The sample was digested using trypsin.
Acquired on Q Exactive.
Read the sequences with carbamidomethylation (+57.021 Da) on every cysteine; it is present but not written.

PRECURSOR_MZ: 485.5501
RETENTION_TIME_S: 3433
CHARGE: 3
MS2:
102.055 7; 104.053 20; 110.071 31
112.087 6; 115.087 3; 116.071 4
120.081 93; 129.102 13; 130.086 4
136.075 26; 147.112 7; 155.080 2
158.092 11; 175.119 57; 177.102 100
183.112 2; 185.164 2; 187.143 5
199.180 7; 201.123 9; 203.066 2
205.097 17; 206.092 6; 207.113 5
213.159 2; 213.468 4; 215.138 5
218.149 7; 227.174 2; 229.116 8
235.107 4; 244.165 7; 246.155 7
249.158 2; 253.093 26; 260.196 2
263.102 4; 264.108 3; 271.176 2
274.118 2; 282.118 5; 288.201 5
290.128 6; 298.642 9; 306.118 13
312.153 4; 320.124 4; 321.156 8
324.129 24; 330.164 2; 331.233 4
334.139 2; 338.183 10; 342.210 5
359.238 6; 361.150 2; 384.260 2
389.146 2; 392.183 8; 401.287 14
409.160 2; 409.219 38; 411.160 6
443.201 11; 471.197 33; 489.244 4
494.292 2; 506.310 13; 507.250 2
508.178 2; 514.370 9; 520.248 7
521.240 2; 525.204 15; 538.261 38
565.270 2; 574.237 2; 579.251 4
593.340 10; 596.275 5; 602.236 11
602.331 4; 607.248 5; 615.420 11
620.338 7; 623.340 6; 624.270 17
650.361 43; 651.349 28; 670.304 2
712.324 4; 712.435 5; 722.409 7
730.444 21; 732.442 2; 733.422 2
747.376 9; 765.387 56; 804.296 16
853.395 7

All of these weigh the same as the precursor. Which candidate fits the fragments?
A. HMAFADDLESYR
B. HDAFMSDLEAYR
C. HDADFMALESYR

Select B (HDAFMSDLEAYR). Matched b and y ions stand at 2 for A, 11 for B and 4 for C.

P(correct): 0.99
Ion assignments: 175.119 [y1], 338.183 [y2], 409.219 [y3], 538.261 [y4], 651.349 [y5], 853.395 [y7], 253.093 [b2], 324.129 [b3], 471.197 [b4], 602.236 [b5], 804.296 [b7], 158.092 [y1-NH3], 321.156 [y2-NH3], 520.248 [y4-H2O], 521.240 [y4-NH3], 306.118 [b3-H2O], 443.201 [a4], 201.123 [internal DL-CO], 203.066 [internal SD], 207.113 [internal AY-CO], 229.116 [internal DL], 235.107 [internal AY], 334.139 [internal DAF], 102.055 [imm E], 104.053 [imm M], 110.071 [imm H], 112.087 [imm R-NH3], 120.081 [imm F], 136.075 [imm Y]
Probable second peptide in the scan: SGHENVVDTLLIR [z=3] - 282.118 [b3], 288.201 [y2], 401.287 [y3], 411.160 [b4], 514.370 [y4], 525.204 [b5], 615.420 [y5], 624.270 [b6], 730.444 [y6]